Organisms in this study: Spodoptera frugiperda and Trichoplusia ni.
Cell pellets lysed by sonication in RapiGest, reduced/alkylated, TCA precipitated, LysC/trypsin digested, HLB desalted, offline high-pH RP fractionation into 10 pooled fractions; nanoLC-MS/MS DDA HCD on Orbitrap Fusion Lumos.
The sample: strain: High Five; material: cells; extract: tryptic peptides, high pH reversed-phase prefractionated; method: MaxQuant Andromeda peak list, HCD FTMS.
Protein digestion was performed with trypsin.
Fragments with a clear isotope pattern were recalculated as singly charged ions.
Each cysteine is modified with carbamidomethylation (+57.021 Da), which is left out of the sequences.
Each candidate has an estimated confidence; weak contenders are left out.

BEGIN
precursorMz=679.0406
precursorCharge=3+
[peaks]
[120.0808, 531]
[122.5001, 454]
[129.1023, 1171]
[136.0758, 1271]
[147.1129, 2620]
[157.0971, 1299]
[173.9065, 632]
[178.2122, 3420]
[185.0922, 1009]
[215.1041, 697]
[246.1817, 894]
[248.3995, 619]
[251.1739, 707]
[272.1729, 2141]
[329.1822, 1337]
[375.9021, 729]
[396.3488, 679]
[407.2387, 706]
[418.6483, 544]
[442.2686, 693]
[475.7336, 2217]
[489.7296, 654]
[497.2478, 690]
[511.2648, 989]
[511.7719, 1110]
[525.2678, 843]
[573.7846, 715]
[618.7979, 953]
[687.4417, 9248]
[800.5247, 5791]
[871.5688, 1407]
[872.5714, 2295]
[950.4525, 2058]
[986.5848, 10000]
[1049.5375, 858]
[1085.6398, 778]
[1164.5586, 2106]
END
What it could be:
- SPLHKEEEVDALTNLLVK, probability 90%
Modified residues: none
Molecular formula: C90H151N23O30
Calculated mass: 2034.0997 Da
Bonds covered: 8 of 17
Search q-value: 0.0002
Observed mass: 2034.100 Da
Fragment annotation: 129.1023 [y1-H2O+] | 147.1129 [y1+] | 157.0971 [a2+] | 185.0922 [b2+] | 215.1041 [internal-VD] | 246.1817 [y2+] | 329.1822 [internal-LTN] | 442.2686 [internal-LTNL] | 475.7336 [b8++] | 525.2678 [b9++] | 687.4417 [y6+] | 800.5247 [y7+] | 871.5688 [y8+] | 950.4525 [b8+] | 986.5848 [y9+] | 1049.5375 [b9+] | 1164.5586 [b10+]